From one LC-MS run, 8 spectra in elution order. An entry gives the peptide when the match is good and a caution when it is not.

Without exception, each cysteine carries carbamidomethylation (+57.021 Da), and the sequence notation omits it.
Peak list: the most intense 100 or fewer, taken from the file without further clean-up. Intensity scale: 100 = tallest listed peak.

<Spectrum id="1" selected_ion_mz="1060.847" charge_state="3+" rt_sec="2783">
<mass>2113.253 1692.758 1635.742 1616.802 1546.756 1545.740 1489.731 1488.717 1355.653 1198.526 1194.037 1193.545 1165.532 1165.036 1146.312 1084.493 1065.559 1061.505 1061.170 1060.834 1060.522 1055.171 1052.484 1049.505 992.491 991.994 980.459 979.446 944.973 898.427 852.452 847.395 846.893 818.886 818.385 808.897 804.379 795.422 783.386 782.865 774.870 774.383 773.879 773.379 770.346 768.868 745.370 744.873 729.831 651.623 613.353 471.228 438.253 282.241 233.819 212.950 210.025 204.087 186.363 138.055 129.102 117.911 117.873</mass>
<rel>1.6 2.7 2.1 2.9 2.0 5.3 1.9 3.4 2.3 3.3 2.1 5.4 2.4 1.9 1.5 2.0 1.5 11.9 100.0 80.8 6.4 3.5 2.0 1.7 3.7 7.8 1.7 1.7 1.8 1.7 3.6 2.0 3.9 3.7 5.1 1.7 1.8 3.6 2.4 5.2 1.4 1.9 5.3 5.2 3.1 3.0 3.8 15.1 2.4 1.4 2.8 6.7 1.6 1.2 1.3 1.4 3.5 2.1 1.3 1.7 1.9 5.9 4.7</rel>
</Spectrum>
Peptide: GERGAP[+15.9949]GEKGEGGPP[+15.9949]GVAGPP[+15.9949]GGSGPAGPP[+15.9949]GPQGVK
Confidence: 30%
Alternatives: none close
Measured neutral mass: 3179.519 Da
What each peak is:
| m/z | ion |
|---|---|
| 129.102 | y1-H2O+ |
| 471.228 | b5+ |
| 744.873 | y17++ |
| 745.370 | y17++ isotope |
| 770.346 | b8+ |
| 773.379 | y18++ |
| 773.879 | y18++ isotope |
| 774.383 | y18++ 2nd isotope |
| 782.865 | b17++ |
| 795.422 | y8+ |
| 808.897 | y19++ |
| 818.385 | b18++ |
| 818.886 | b18++ isotope |
| 846.893 | b19++ |
| 847.395 | b19++ isotope |
| 852.452 | y9+ |
| 898.427 | b9+ |
| 991.994 | y23++ |
| 992.491 | y23++ isotope |
| 1052.484 | b24++ |
| 1055.171 | parent-NH3+++ |
| 1060.834 | parent+++ |
| 1061.170 | parent+++ isotope |
| 1061.505 | parent+++ 2nd isotope |
| 1084.493 | b11+ |
| 1165.036 | b27++ |
| 1165.532 | b27++ isotope |
| 1193.545 | b28++ |
| 1194.037 | b28++ isotope |
| 1198.526 | b13+ |
| 1355.653 | y31++ |
| 1488.717 | y17+ |
| 1489.731 | y17+ isotope |
| 1545.740 | y18+ |
| 1546.756 | y18+ isotope |
| 1616.802 | y19+ |
| 1635.742 | b18+ |
| 1692.758 | b19+ |

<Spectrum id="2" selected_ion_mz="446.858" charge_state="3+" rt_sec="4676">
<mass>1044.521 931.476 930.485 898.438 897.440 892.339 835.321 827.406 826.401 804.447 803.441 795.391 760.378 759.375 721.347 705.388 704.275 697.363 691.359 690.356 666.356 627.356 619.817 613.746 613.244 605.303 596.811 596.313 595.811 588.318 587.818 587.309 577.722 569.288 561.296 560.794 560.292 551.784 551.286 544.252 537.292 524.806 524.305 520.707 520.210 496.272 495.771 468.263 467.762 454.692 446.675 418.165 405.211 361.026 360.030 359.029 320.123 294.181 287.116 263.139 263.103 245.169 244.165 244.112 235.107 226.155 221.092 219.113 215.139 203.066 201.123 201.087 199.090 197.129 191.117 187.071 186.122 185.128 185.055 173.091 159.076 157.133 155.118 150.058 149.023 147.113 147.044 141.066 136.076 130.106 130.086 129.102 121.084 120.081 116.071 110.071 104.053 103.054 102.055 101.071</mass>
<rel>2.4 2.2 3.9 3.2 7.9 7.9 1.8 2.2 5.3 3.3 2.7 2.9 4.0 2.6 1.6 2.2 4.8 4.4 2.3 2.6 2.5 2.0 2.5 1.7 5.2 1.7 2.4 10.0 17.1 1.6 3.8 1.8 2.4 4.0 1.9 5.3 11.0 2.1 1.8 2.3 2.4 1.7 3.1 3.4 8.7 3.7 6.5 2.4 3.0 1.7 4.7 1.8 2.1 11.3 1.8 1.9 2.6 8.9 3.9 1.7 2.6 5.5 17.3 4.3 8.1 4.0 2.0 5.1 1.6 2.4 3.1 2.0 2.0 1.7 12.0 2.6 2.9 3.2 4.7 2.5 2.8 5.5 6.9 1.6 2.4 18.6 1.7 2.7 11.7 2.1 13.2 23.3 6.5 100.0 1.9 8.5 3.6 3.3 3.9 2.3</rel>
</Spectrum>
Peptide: IADFGMCKEHM
Confidence: 99%
Alternatives: none close
Matched intensity: 32%
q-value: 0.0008
Measured neutral mass: 1337.552 Da
What each peak is:
| m/z | ion |
|---|---|
| 102.055 | imm(E) |
| 104.053 | imm(M) |
| 110.071 | imm(H) |
| 120.081 | imm(F) |
| 121.084 | imm(F) isotope |
| 150.058 | y1+ |
| 157.133 | a2+ |
| 185.128 | b2+ |
| 287.116 | y2+ |
| 320.123 | int(DFG) |
| 418.165 | y6++ |
| 520.210 | y8++ |
| 544.252 | y4+ |
| 577.722 | y9++ |
| 613.244 | y10++ |
| 613.746 | y10++ isotope |
| 704.275 | y5+ |
| 835.321 | y6+ |
| 892.339 | y7+ |

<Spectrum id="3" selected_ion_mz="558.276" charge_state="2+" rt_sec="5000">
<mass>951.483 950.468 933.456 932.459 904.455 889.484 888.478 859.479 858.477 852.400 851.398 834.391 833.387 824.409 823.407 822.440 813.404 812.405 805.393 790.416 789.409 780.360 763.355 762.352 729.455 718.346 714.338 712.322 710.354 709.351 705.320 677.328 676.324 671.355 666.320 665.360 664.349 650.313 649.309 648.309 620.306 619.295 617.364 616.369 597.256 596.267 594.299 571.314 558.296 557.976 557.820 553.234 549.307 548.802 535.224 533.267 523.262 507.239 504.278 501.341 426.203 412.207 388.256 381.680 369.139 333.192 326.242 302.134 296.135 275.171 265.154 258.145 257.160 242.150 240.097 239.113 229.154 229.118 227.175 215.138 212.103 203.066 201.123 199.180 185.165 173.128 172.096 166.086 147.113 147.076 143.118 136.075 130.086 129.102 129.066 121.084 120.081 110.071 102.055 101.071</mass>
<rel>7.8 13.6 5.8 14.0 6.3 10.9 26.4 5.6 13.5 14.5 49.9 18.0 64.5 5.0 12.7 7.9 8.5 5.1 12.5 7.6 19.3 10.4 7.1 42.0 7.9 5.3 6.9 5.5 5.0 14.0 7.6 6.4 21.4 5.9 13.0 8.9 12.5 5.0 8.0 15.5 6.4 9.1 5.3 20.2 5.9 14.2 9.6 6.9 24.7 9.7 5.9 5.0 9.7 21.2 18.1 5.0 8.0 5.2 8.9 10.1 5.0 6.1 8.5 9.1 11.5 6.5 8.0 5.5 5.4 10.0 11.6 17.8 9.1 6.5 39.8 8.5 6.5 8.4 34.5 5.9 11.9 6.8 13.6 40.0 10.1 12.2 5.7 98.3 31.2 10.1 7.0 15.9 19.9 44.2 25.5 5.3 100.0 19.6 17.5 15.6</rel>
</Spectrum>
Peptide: EQASHLGGAVF
Confidence: 99%
Alternatives: none close
Matched intensity: 46%
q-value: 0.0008
Measured neutral mass: 1114.537 Da
What each peak is:
| m/z | ion |
|---|---|
| 101.071 | imm(Q) |
| 102.055 | a1+ |
| 110.071 | imm(H) |
| 120.081 | imm(F) |
| 121.084 | imm(F) isotope |
| 129.066 | int(GA) |
| 166.086 | y1+ |
| 240.097 | b2-H2O+ |
| 265.154 | y2+ |
| 296.135 | int(ASH) |
| 381.680 | b8-H2O++ |
| 426.203 | b9++ |
| 535.224 | b5-H2O+ |
| 553.234 | b5+ |
| 648.309 | b6-H2O+ |
| 649.309 | b6-H2O+ isotope |
| 650.313 | b6-H2O+ 2nd isotope |
| 666.320 | b6+ |
| 762.352 | b8-H2O+ |
| 763.355 | b8-H2O+ isotope |
| 780.360 | b8+ |
| 823.407 | a9+ |
| 824.409 | a9+ isotope |
| 833.387 | b9-H2O+ |
| 834.391 | b9-H2O+ isotope |
| 851.398 | b9+ |
| 852.400 | b9+ isotope |
| 932.459 | b10-H2O+ |
| 933.456 | b10-H2O+ isotope |
| 950.468 | b10+ |

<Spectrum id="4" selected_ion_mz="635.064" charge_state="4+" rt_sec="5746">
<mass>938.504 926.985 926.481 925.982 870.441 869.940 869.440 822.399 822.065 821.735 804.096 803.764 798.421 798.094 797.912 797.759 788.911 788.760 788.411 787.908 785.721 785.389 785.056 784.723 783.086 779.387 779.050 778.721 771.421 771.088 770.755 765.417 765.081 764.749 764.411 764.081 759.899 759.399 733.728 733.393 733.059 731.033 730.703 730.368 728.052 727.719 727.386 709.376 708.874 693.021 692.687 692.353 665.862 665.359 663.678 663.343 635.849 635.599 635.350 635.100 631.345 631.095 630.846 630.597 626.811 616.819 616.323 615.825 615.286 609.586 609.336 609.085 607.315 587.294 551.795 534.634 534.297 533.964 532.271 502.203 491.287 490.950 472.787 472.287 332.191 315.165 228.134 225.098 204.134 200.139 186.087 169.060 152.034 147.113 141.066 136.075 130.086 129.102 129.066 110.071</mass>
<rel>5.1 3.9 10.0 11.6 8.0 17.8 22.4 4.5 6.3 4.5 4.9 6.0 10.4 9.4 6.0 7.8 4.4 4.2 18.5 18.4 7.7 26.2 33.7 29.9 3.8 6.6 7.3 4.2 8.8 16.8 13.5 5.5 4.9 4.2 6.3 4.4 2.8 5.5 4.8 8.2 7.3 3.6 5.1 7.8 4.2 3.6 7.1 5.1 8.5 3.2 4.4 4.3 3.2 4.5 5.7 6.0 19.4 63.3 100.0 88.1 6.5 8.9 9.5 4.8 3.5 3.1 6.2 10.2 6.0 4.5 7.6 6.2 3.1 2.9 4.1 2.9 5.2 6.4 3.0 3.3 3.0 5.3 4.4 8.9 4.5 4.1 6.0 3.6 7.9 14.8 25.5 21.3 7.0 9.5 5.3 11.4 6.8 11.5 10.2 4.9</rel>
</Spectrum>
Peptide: GQYNSHLYGTSVQSVREVAEQGK
Confidence: 99%
Alternatives: none close
Matched intensity: 43%
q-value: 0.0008
Measured neutral mass: 2536.227 Da
What each peak is:
| m/z | ion |
|---|---|
| 110.071 | imm(H) |
| 129.102 | y1-H2O+ |
| 130.086 | y1-NH3+ |
| 136.075 | imm(Y) |
| 147.113 | y1+ |
| 169.060 | b2-NH3+ |
| 186.087 | b2+ |
| 200.139 | int(VQ-CO) |
| 204.134 | y2+ |
| 225.098 | int(SH) |
| 228.134 | int(VQ) |
| 315.165 | y3-NH3+ |
| 332.191 | y3+ |
| 502.203 | int(YNSH) |
| 532.271 | y5+ |
| 551.795 | y10++ |
| 607.315 | y11-NH3++ |
| 615.825 | y11++ |
| 616.323 | y11++ isotope |
| 663.343 | y18+++ |
| 663.678 | y18+++ isotope |
| 665.359 | y12++ |
| 665.862 | y12++ isotope |
| 692.353 | y19+++ |
| 692.687 | y19+++ isotope |
| 693.021 | y19+++ 2nd isotope |
| 708.874 | y13++ |
| 709.376 | y13++ isotope |
| 730.368 | y20+++ |
| 730.703 | y20+++ isotope |
| 731.033 | y20+++ 2nd isotope |
| 759.399 | y14++ |
| 759.899 | y14++ isotope |
| 784.723 | y21+++ |
| 785.056 | y21+++ isotope |
| 785.389 | y21+++ 2nd isotope |
| 785.721 | y21+++ 3rd isotope |
| 787.908 | y15++ |
| 788.411 | y15++ isotope |
| 788.911 | y15++ 2nd isotope |
| 869.440 | y16++ |
| 869.940 | y16++ isotope |
| 870.441 | y16++ 2nd isotope |
| 925.982 | y17++ |
| 926.481 | y17++ isotope |
| 926.985 | y17++ 2nd isotope |

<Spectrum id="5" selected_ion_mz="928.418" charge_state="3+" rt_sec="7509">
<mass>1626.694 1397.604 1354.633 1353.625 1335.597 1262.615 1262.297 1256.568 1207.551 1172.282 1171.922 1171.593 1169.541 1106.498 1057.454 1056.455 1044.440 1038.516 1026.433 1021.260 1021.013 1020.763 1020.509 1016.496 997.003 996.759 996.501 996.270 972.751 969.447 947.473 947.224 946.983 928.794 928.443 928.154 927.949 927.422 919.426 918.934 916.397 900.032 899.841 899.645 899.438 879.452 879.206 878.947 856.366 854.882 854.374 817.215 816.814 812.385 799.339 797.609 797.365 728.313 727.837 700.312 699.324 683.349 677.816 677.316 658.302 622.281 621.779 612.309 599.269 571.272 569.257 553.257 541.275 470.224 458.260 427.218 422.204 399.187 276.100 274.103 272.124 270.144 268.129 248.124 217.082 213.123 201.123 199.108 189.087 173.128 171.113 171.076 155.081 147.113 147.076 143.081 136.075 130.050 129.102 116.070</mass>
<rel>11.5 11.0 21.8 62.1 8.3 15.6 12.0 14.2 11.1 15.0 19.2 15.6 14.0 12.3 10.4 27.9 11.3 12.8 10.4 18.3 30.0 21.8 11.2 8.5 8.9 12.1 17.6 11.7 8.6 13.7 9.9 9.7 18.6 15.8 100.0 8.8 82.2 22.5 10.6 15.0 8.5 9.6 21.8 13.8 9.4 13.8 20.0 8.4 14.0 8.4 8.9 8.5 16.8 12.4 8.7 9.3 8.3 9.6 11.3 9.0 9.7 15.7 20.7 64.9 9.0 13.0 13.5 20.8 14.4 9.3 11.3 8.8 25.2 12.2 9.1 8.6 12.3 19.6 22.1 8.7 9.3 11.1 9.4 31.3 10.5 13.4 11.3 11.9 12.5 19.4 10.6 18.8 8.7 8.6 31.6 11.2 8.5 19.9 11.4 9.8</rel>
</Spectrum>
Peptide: STPTAEAEEAGIGDTPSLEDEAAGHVTQ
Confidence: 99%
Alternatives: none close
Matched intensity: 35%
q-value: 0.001
Measured neutral mass: 2782.232 Da
What each peak is:
| m/z | ion |
|---|---|
| 130.050 | y1-NH3+ |
| 147.076 | y1+ |
| 171.076 | b2-H2O+ |
| 189.087 | b2+ |
| 248.124 | y2+ |
| 268.129 | b3-H2O+ |
| 270.144 | int(PTA) |
| 272.124 | int(AEA) |
| 274.103 | int(GDT) |
| 399.187 | int(PTAE) |
| 427.218 | int(PSLE) |
| 470.224 | int(PTAEA) |
| 541.275 | y5+ |
| 569.257 | b6-H2O+ |
| 599.269 | int(PTAEAE) |
| 612.309 | y6+ |
| 658.302 | b7+ |
| 677.316 | y13++ |
| 677.816 | y13++ isotope |
| 683.349 | y7+ |
| 727.837 | y14++ |
| 812.385 | y8+ |
| 1026.433 | b11-H2O+ |
| 1044.440 | b11+ |
| 1056.455 | y10+ |
| 1057.454 | y10+ isotope |
| 1169.541 | y11+ |
| 1256.568 | y12+ |
| 1353.625 | y13+ |
| 1354.633 | y13+ isotope |

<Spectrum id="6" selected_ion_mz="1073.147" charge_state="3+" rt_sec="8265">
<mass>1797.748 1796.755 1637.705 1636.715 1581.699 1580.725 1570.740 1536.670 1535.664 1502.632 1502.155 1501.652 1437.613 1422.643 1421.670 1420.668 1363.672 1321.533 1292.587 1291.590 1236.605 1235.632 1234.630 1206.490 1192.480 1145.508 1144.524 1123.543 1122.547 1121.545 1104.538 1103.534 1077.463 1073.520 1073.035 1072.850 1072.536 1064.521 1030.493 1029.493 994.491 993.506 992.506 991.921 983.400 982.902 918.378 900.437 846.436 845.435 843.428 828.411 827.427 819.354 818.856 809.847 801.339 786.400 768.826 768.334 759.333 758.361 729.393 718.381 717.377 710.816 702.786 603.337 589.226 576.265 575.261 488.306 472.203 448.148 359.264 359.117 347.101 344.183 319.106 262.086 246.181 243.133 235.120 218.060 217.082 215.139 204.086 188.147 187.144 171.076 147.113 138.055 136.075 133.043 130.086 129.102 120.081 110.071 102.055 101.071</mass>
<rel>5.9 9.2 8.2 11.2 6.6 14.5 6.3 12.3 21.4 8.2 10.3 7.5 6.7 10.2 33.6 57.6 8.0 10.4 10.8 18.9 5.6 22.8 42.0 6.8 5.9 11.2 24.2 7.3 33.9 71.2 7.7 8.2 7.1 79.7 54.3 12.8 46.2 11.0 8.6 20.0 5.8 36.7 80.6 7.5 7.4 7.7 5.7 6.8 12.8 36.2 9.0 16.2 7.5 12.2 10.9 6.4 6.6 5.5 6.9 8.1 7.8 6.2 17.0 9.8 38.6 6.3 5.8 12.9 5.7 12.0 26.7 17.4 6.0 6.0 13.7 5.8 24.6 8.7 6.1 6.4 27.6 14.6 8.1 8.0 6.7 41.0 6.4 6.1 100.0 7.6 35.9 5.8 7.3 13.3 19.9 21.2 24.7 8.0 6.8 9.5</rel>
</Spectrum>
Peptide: TIEGTARGGGEDFEDTCGELEFQNDEIVK as its M+1 isotope
Confidence: 99%
Alternatives: none close
Matched intensity: 69%
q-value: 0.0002
Measured neutral mass: 3216.419 Da (M+1 peak)
What each peak is:
| m/z | ion |
|---|---|
| 101.071 | imm(Q) |
| 102.055 | imm(E) |
| 120.081 | imm(F) |
| 129.102 | y1-H2O+ |
| 130.086 | y1-NH3+ |
| 133.043 | imm(C(cam)) |
| 147.113 | y1+ |
| 187.144 | a2+ |
| 188.147 | a2+ isotope |
| 215.139 | b2+ |
| 217.082 | int(DT) |
| 218.060 | int(CG) |
| 243.133 | int(IE) |
| 246.181 | y2+ |
| 262.086 | int(TC) |
| 319.106 | int(TCG) |
| 344.183 | b3+ |
| 347.101 | int(CGE) |
| 359.117 | int(NDE) |
| 359.264 | y3+ |
| 448.148 | int(TCGE) |
| 472.203 | int(NDEI) |
| 488.306 | y4+ |
| 603.337 | y5+ |
| 710.816 | b14++ |
| 717.377 | y6+ |
| 718.381 | y6+ isotope |
| 729.393 | b7+ |
| 759.333 | b15-H2O++ |
| 768.334 | b15++ |
| 786.400 | b8+ |
| 809.847 | b16-H2O++ |
| 818.856 | b16++ |
| 819.354 | b16++ isotope |
| 827.427 | y7-H2O+ |
| 828.411 | y7-NH3+ |
| 843.428 | b9+ |
| 845.435 | y7+ |
| 846.436 | y7+ isotope |
| 918.378 | b18-H2O++ |
| 982.902 | b19-H2O++ |
| 983.400 | b19-H2O++ isotope |
| 992.506 | y8+ |
| 993.506 | y8+ isotope |
| 1029.493 | b11+ |
| 1030.493 | b11+ isotope |
| 1103.534 | y9-H2O+ |
| 1104.538 | y9-H2O+ isotope |
| 1121.545 | y9+ |
| 1122.547 | y9+ isotope |
| 1123.543 | y9+ 2nd isotope |
| 1144.524 | b12+ |
| 1234.630 | y10+ |
| 1235.632 | y10+ isotope |
| 1291.590 | b13+ |
| 1292.587 | b13+ isotope |
| 1363.672 | y11+ |
| 1501.652 | y27++ |
| 1502.155 | y27++ isotope |
| 1535.664 | b15+ |
| 1536.670 | b15+ isotope |
| 1580.725 | y13+ |
| 1636.715 | b16+ |
| 1637.705 | b16+ isotope |
| 1796.755 | b17+ |
| 1797.748 | b17+ isotope |

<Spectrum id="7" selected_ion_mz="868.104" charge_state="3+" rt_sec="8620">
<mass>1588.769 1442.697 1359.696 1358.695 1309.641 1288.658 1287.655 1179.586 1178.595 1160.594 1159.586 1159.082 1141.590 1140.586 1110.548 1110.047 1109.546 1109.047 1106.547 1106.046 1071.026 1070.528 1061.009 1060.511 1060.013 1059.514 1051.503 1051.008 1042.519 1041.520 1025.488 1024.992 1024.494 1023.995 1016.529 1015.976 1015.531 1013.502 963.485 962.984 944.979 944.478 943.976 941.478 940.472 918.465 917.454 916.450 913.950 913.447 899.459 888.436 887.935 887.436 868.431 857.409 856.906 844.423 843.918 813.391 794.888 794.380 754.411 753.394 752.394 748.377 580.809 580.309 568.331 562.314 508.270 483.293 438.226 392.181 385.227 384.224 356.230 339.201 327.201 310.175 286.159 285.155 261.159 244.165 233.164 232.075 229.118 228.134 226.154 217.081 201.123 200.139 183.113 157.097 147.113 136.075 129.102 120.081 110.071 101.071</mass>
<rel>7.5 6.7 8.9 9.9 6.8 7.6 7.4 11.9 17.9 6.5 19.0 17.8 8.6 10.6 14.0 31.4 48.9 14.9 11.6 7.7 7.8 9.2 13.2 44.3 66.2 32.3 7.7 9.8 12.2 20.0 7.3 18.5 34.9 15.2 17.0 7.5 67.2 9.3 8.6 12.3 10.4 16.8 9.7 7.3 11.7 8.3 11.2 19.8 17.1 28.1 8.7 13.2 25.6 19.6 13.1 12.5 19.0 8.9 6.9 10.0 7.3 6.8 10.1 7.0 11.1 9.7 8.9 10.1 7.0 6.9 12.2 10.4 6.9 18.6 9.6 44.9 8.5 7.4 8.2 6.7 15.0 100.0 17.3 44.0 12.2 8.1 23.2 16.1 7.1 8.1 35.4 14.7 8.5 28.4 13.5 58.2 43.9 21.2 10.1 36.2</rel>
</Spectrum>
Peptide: GVQVVACLSVNDAFVTGEWGRAHK as its M+2 isotope
Confidence: 99%
Alternatives: none close
Matched intensity: 57%
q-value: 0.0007
Measured neutral mass: 2601.290 Da (M+2 peak)
What each peak is:
| m/z | ion |
|---|---|
| 101.071 | imm(Q) |
| 110.071 | imm(H) |
| 120.081 | imm(F) |
| 129.102 | a2+ |
| 147.113 | y1+ |
| 157.097 | b2+ |
| 285.155 | b3+ |
| 286.159 | b3+ isotope |
| 327.201 | int(VQV) |
| 356.230 | a4+ |
| 384.224 | b4+ |
| 385.227 | b4+ isotope |
| 483.293 | b5+ |
| 568.331 | y5+ |
| 754.411 | y6+ |
| 794.380 | y14++ |
| 794.888 | y14++ isotope |
| 843.918 | y15++ |
| 844.423 | y15++ isotope |
| 887.436 | y16++ |
| 887.935 | y16++ isotope |
| 888.436 | y16++ 2nd isotope |
| 940.472 | y8+ |
| 941.478 | y8+ isotope |
| 943.976 | y17++ |
| 944.478 | y17++ isotope |
| 944.979 | y17++ 2nd isotope |
| 1023.995 | y18++ |
| 1024.494 | y9-NH3+ |
| 1041.520 | y9+ |
| 1042.519 | y9+ isotope |
| 1051.008 | y19-NH3++ |
| 1051.503 | y19-NH3++ isotope |
| 1059.514 | y19++ |
| 1060.013 | y19++ isotope |
| 1060.511 | y19++ 2nd isotope |
| 1061.009 | y19++ 3rd isotope |
| 1109.047 | y20++ |
| 1109.546 | y20++ isotope |
| 1110.047 | y20++ 2nd isotope |
| 1110.548 | y20++ 3rd isotope |
| 1140.586 | y10+ |
| 1141.590 | y10+ isotope |
| 1159.082 | b22++ |
| 1159.586 | b22++ isotope |
| 1287.655 | y11+ |
| 1288.658 | y11+ isotope |
| 1358.695 | y12+ |
| 1359.696 | y12+ isotope |
| 1442.697 | b14-H2O+ |

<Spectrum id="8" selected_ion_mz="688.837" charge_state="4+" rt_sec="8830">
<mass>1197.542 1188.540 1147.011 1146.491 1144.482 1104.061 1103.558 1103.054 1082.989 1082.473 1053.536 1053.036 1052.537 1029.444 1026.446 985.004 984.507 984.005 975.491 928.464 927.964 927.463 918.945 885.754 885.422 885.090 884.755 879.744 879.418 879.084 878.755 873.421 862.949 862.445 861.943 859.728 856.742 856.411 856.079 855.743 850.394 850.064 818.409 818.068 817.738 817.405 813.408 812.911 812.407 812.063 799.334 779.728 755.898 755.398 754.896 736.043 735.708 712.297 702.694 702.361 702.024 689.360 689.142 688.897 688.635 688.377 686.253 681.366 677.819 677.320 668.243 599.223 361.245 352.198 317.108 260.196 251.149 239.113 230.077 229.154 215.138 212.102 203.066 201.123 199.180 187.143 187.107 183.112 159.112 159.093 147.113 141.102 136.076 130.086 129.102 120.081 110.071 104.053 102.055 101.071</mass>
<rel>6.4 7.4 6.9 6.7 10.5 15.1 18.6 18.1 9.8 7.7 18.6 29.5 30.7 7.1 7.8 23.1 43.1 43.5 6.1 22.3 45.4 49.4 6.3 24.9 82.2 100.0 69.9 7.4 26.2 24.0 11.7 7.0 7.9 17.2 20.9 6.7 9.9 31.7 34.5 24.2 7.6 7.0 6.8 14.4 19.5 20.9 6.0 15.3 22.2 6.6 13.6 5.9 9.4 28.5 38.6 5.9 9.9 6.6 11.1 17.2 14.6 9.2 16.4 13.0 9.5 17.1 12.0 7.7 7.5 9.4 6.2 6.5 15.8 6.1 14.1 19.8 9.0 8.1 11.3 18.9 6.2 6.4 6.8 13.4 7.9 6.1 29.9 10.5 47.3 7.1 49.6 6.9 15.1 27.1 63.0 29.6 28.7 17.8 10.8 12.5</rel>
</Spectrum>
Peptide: VSDNMTHLMVDFSQERQMLQTLK as its M+1 isotope
Confidence: 99%
Alternatives: none close
Matched intensity: 79%
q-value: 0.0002
Measured neutral mass: 2751.319 Da (M+1 peak)
What each peak is:
| m/z | ion |
|---|---|
| 101.071 | imm(Q) |
| 102.055 | imm(E) |
| 104.053 | imm(M) |
| 110.071 | imm(H) |
| 120.081 | imm(F) |
| 129.102 | y1-H2O+ |
| 130.086 | y1-NH3+ |
| 147.113 | y1+ |
| 159.112 | a2+ |
| 187.107 | b2+ |
| 187.143 | int(TL-CO) |
| 203.066 | int(SD) |
| 215.138 | int(TL) |
| 230.077 | int(DN) |
| 239.113 | int(TH) |
| 251.149 | int(HL) |
| 260.196 | y2+ |
| 317.108 | int(SDN) |
| 352.198 | int(THL) |
| 361.245 | y3+ |
| 681.366 | y11++ |
| 702.024 | y17+++ |
| 702.361 | y17+++ isotope |
| 702.694 | y17+++ 2nd isotope |
| 735.708 | y18+++ |
| 736.043 | y18+++ isotope |
| 754.896 | y12++ |
| 755.398 | y12++ isotope |
| 755.898 | y12++ 2nd isotope |
| 812.407 | y13++ |
| 812.911 | y13++ isotope |
| 813.408 | y13++ 2nd isotope |
| 817.405 | y20+++ |
| 817.738 | y20+++ isotope |
| 818.068 | y20+++ 2nd isotope |
| 818.409 | y20+++ 3rd isotope |
| 855.743 | y21+++ |
| 856.079 | y21+++ isotope |
| 856.411 | y21+++ 2nd isotope |
| 856.742 | y21+++ 3rd isotope |
| 861.943 | y14++ |
| 862.445 | y14++ isotope |
| 862.949 | y14++ 2nd isotope |
| 884.755 | y22+++ |
| 885.090 | y22+++ isotope |
| 885.422 | y22+++ 2nd isotope |
| 885.754 | y22+++ 3rd isotope |
| 918.945 | y15-NH3++ |
| 927.463 | y15++ |
| 927.964 | y15++ isotope |
| 928.464 | y15++ 2nd isotope |
| 975.491 | y16-NH3++ |
| 984.005 | y16++ |
| 984.507 | y16++ isotope |
| 985.004 | y16++ 2nd isotope |
| 1029.444 | b9+ |
| 1052.537 | y17++ |
| 1053.036 | y17++ isotope |
| 1053.536 | y17++ 2nd isotope |
| 1103.054 | y18++ |
| 1103.558 | y18++ isotope |
| 1104.061 | y18++ 2nd isotope |

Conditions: The analysed material came from Homo sapiens. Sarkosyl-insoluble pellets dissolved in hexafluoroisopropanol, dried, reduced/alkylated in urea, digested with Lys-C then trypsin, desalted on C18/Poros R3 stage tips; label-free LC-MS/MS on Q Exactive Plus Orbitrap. Recorded for this sample: material: brain; extract: sarkosyl-insoluble fraction; method: label-free LC-MS/MS, Q Exactive Plus. Cleavage enzyme: trypsin. The fragmentation method was HCD.